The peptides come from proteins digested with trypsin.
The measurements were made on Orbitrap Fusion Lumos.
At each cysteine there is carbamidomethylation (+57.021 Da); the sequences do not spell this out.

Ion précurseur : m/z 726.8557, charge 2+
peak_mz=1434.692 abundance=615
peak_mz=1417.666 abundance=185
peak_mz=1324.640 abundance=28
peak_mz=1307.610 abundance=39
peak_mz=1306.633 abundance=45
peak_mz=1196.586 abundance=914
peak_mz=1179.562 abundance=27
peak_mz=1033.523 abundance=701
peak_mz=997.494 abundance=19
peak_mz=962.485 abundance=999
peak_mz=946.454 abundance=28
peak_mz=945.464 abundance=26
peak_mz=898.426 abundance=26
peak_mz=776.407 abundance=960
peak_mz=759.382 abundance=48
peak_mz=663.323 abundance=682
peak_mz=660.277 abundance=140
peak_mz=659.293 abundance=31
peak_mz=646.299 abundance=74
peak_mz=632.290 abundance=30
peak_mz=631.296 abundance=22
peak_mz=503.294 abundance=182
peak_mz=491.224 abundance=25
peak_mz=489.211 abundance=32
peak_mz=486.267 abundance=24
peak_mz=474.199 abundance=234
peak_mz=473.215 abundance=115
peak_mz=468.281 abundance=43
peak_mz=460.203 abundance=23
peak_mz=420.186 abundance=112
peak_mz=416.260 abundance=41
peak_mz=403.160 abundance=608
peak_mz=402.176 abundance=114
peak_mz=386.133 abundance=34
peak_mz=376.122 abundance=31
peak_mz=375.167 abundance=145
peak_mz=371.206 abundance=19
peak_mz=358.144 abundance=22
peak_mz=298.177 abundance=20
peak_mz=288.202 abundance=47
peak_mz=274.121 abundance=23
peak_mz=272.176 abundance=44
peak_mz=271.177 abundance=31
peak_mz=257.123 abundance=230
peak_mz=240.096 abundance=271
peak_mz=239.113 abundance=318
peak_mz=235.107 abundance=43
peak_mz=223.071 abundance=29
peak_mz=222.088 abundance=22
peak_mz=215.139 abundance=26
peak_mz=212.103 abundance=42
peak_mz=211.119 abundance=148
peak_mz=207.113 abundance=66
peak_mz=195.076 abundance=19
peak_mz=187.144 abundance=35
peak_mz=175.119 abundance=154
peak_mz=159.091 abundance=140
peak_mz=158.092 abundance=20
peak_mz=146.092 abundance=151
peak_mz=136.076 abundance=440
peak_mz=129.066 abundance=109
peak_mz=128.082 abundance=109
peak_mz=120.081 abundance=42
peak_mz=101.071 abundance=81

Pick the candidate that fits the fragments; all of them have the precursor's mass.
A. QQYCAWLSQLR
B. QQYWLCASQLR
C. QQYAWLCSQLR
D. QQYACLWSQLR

C fits best.

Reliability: 99%
Marked peaks: 101.07 [a(1)+], 136.08 [Y immonium], 158.09 [y(1)-NH3+], 159.09 [W immonium], 175.12 [y(1)+], 207.11 [int. YA-CO], 235.11 [int. YA], 239.11 [b(2)-H2O+], 240.10 [b(2)-NH3+], 257.12 [b(2)+], 271.18 [y(2)-NH3+], 274.12 [int. LC], 288.20 [y(2)+], 371.21 [int. AWL], 402.18 [b(3)-H2O+], 403.16 [b(3)-NH3+], 416.26 [y(3)+], 420.19 [b(3)+], 460.20 [int. WLC], 473.22 [b(4)-H2O+], 474.20 [b(4)-NH3+], 486.27 [y(4)-NH3+], 489.21 [int. LCSQ], 491.22 [b(4)+], 503.29 [y(4)+], 646.30 [y(5)-NH3+], 659.29 [b(5)-H2O+], 660.28 [b(5)-NH3+], 663.32 [y(5)+], 759.38 [y(6)-NH3+], 776.41 [y(6)+], 945.46 [y(7)-NH3+], 962.49 [y(7)+], 1033.52 [y(8)+], 1179.56 [y(9)-NH3+], 1196.59 [y(9)+], 1306.63 [y(10)-H2O+], 1307.61 [y(10)-NH3+], 1324.64 [y(10)+]